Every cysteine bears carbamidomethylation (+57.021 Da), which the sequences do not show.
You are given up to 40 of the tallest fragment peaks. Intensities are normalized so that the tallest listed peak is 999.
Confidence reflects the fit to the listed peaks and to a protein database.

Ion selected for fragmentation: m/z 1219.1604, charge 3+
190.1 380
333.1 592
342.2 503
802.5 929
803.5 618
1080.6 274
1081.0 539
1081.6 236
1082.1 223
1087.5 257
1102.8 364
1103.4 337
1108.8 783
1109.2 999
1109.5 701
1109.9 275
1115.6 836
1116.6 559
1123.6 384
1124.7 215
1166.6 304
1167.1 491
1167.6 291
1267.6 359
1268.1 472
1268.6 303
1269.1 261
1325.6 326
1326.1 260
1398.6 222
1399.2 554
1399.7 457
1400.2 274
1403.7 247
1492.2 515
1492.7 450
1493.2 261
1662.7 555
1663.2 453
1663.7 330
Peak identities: y6 802.5, y9 +PSE 1115.6, y11 +QC 1403.7, y18(2+) 1080.6, y20(2+) +GD 1166.6, y22(2+) +SD 1267.6, y24(2+) +M(ox)D 1398.6, y29(3+) 1108.8, b3 +DGC 333.1, y6 13C 803.5, y9 13C 1116.6
Assignment: DGCPDESVM(ox)DSDGDGIRDSLDQCPSEPETWNR
Probability: 90%
Mods: oxidation on M9
Formula: C144H219N43O63S3
Precursor error: +4.8 ppm
Explained intensity: 33%
Bond coverage: 8 of 31
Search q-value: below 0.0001
Taxon: Nitrosopumilus maritimus
Observed mass: 3654.459 Da
Residues whose order the peaks leave open: D1-C3, P4-V8, M9-D10, S11-D12, G13-D14, G15-D21, Q22-C23, P24-E26, P27-R32

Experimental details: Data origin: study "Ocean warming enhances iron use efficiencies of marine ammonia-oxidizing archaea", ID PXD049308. The sample under study is from Nitrosopumilus maritimus SCM1. Sample details: strain: SCM1; material: whole cells; medium: trace metal clean medium with 1 mM ammonia. Proteins were subjected to digestion with trypsin. These spectra were measured on Orbitrap Fusion. MS2 resolution: low (0.5 m/z tolerance).